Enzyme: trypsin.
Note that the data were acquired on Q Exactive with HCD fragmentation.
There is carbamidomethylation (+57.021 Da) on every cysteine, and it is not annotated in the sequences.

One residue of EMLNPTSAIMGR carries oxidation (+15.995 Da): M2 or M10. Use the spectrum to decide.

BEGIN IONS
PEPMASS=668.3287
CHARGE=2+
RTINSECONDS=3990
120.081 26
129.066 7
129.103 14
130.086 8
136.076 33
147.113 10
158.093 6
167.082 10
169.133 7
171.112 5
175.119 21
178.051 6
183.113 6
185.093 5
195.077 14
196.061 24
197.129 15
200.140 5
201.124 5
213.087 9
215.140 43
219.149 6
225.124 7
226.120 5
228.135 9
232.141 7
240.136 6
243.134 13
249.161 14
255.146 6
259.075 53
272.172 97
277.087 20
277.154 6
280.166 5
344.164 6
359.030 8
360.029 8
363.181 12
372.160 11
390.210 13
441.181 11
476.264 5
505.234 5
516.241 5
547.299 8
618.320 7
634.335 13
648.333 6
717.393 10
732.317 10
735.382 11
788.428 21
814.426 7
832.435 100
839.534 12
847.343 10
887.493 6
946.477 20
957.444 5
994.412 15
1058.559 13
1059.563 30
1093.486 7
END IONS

It sits on M2: EM[Oxidation]LNPTSAIMGR. The fragment evidence, y8 at 832.435, y9 at 946.477 and y10 at 1059.563, agrees with M2 but not with M10.

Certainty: 90%
Matched peaks: y1-NH3 at 158.093; y1 at 175.119; b2-CH4SO at 213.087; y2 at 232.141; b2-H2O at 259.075; b2 at 277.087; y3 at 363.181; b3-H2O at 372.160; y4 at 476.264; y5 at 547.299; y6 at 634.335; y7 at 735.382; y8-H2O at 814.426; y8 at 832.435; y9 at 946.477; y10 at 1059.563